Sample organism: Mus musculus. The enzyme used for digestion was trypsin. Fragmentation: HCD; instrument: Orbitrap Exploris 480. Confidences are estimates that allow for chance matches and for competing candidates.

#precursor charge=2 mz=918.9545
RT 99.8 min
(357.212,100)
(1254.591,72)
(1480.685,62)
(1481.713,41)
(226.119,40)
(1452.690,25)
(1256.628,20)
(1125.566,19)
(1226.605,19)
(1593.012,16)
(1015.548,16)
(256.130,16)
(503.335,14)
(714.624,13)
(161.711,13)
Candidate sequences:
1. SFLREDTLYEPEPQI (uncertain)
Annotation:
* 357.212 = y_3
* 1254.591 = b_10
* 1480.685 = b_12
* 226.119 = internal PQ
* 1125.566 = b_9
* 1226.605 = a_10